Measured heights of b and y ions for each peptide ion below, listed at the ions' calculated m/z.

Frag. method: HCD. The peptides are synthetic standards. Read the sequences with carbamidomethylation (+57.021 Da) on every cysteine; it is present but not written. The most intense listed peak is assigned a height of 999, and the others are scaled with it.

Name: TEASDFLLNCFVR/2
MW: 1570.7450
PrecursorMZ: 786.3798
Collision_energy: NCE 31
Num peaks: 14
175.119 340 y1
231.098 999 b2
302.135 257 b3
389.167 62 b4
421.256 106 y3
504.194 124 b5
581.286 192 y4
695.329 693 y5
808.413 932 y6
921.497 663 y7
1068.566 429 y8
1183.593 359 y9
1270.625 398 y10
1341.662 615 y11

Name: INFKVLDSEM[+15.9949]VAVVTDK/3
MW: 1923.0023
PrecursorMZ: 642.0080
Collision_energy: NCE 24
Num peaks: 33
147.113 76 y1
228.134 232 b2
262.140 40 y2
363.187 157 y3
366.219 42 y7^2
375.203 29 b3
415.742 21 b7^2
439.736 339 y8^2
462.256 270 y4
504.258 31 y9^2
523.779 166 b9^2
547.774 92 y10^2
561.324 380 y5
597.297 675 b10^2
602.366 86 b5
605.287 44 y11^2
632.361 999 y6
646.831 270 b11^2
661.829 29 y12^2
682.350 183 b12^2
715.450 159 b6
731.430 601 y7
731.884 35 b13^2
775.411 37 y14^2
781.418 28 b14^2
830.477 145 b7
848.945 383 y15^2
878.465 316 y8
905.966 281 y16^2
917.509 84 b8
1046.552 161 b9
1094.540 32 y10
1193.587 115 b10

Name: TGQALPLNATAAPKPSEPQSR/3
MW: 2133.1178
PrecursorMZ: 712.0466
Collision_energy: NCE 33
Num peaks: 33
159.076 75 b2
175.119 26 y1
262.151 9 y2
287.135 349 b3
358.172 346 b4
390.210 5 y3
400.698 17 y7^2
471.256 102 b5
487.262 150 y4
513.272 26 y9^2
548.791 17 y10^2
568.309 67 b6
584.309 12 y11^2
616.305 11 y5
634.833 36 y12^2
670.352 38 y13^2
681.393 11 b7
703.337 26 y6
727.373 119 y14^2
783.915 70 y15^2
800.390 219 y7
824.439 49 b17^2
832.442 999 y16^2
888.984 150 y17^2
924.502 104 y18^2
928.485 20 y8
980.510 11 b20^2
1025.537 390 y9
1096.575 110 y10
1167.612 90 y11
1268.659 71 y12
1339.696 25 y13
1453.739 25 y14

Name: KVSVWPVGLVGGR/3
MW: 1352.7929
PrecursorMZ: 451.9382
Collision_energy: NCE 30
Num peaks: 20
175.119 87 y1
194.619 24 y4^2
228.171 8 b2
232.140 22 y2
289.162 307 y3
300.679 76 b5^2
349.205 60 b6^2
377.732 57 y8^2
388.230 360 y4
414.271 91 b4
427.250 10 b8^2
501.314 80 y5
558.336 999 y6
600.350 522 b5
657.404 154 y7
697.403 29 b6
754.457 88 y8
796.472 24 b7
853.493 97 b8
966.577 43 b9

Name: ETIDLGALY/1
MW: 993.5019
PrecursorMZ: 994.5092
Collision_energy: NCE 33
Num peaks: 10
182.081 92 y1
231.098 474 b2
295.165 274 y2
344.182 200 b3
366.202 26 y3
459.209 999 b4
572.293 159 b5
629.314 265 b6
700.351 546 b7
813.435 35 b8

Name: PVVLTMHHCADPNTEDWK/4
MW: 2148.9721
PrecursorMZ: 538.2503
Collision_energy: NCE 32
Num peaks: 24
147.113 243 y1
197.128 699 b2
296.197 375 b3
333.192 919 y2
339.658 48 y5^2
359.177 15 b9^3
409.281 74 b4
421.199 531 b11^3
445.206 109 y7^2
448.219 267 y3
458.247 90 b8^2
510.329 45 b5
525.247 51 b14^3
573.781 55 b10^2
577.262 260 y4
631.294 999 b11^2
678.309 445 y5
679.821 25 b12^2
736.842 73 b13^2
778.428 65 b7
792.352 111 y6
889.405 97 y7
915.487 26 b8
1261.582 46 b11

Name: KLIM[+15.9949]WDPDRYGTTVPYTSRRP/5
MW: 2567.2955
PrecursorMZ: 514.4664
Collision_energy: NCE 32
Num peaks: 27
116.071 14 y1
242.186 31 b2
251.657 9 b4^2
272.172 10 y2
292.828 33 y7^3
308.680 4 y5^2
344.696 11 b5^2
355.270 82 b3
390.212 45 y6^2
402.210 11 b6^2
438.738 362 y7^2
488.272 22 y8^2
502.306 64 b4
515.305 173 y4
518.611 81 y13^3
538.796 19 y9^2
556.953 46 y14^3
589.304 999 y15^3
617.831 17 y11^2
627.646 46 y16^3
688.385 17 b5
689.673 32 y17^3
699.362 20 y12^2
746.866 7 b12^2
797.390 18 b13^2
803.412 14 b6
876.469 13 y7

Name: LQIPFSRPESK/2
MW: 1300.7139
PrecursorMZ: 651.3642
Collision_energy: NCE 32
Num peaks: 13
147.113 36 y1
234.145 41 y2
242.150 999 b2
355.234 74 b3
460.240 11 y4
474.251 62 y8^2
530.793 26 y9^2
616.341 10 y5
703.373 21 y6
850.442 26 y7
947.495 363 y8
1060.579 49 y9
1068.584 8 b9

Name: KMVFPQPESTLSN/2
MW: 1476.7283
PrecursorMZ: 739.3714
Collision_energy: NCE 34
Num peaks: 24
133.061 703 y1
220.093 999 y2
260.143 57 b2
333.177 79 y3
359.211 270 b3
366.199 59 b6^2
414.725 21 b7^2
434.225 30 y4
479.247 32 b8^2
506.280 564 b4
522.763 14 b9^2
573.287 12 b10^2
603.332 59 b5
731.391 623 b6
747.352 298 y7
828.444 19 b7
875.411 15 y8
957.486 138 b8
972.463 76 y9
1044.518 57 b9
1119.532 28 y10
1145.566 205 b10
1258.650 95 b11
1345.682 18 b12

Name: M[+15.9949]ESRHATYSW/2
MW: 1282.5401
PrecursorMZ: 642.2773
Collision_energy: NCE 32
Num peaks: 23
205.097 608 y1
277.085 57 b2
292.129 999 y2
329.142 218 b5^2
364.117 20 b3
364.661 387 b6^2
415.185 809 b7^2
455.193 82 y3
496.716 289 b8^2
504.238 48 y8^2
520.218 156 b4
540.232 386 b9^2
556.240 23 y4
568.760 18 y9^2
657.277 240 b5
728.314 309 b6
764.336 34 y6
829.362 381 b7
920.437 56 y7
992.425 277 b8
1007.469 153 y8
1079.458 157 b9
1136.512 44 y9